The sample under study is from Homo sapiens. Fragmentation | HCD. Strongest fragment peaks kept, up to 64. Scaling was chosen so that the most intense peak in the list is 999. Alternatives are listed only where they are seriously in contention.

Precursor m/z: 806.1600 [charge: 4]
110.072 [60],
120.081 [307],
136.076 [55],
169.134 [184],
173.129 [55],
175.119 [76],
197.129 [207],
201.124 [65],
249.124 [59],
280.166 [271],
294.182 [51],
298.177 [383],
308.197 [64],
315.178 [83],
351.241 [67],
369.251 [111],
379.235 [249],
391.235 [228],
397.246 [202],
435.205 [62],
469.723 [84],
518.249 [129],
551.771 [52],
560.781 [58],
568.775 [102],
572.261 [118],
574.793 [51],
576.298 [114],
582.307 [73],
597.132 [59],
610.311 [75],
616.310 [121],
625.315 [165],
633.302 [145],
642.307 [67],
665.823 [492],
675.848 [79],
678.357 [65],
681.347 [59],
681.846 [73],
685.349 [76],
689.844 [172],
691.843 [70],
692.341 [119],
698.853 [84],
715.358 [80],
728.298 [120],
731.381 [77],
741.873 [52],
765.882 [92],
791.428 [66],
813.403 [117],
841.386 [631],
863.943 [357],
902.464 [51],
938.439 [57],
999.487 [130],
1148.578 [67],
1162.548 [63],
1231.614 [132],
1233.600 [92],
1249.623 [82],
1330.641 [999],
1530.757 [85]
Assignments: {"y1+": 175.119, "y3+": 435.205, "y4+": 572.261, "y5+": 685.349, "y6+": 813.403, "y7+": 999.487, "y8+": 1162.548, "y10+": 1330.641, "y10++": 665.823, "y11++": 715.358, "y12+": 1530.757, "y12++": 765.882, "y14++": 863.943, "y14+++": 576.298, "b7+": 728.298, "b8+": 841.386, "b9+": 938.439, "b9++": 469.723, "b10++": 518.249, "b11+": 1148.578, "b11++": 574.793, "b12+": 1249.623, "b12++": 625.315, "b13++": 698.853, "b12-H2O+": 1231.614, "b12-H2O++": 616.310, "b13-H2O++": 689.844, "int(VP-CO)": 169.134, "int(VT-CO)": 173.129, "int(VP)": 197.129, "int(VT)": 201.124, "int(TF)": 249.124, "int(PVT-H2O)": 280.166, "int(PVT)": 298.177, "int(IPP)": 308.197, "int(VPVT)": 397.246, "int(PAHYI)": 582.307, "Imm-H": 110.072, "Imm-F": 120.081, "Imm-Y": 136.076}
Leading candidate: GSDPAHYIPPLTFVPVTVPAYWQIHMER
Match confidence: firm, 99%
Alternatives: none
Modified residues: none
Elemental formula: C152H221N37O39S
Precursor mass error: -1.8 ppm
Intensity explained: 76%
Source protein: Napsin-A (NAPSA, O96009)
Organism: Homo sapiens
Stretches of unproven order: G1-Y7, P15-V16, P19-A20, M26-E27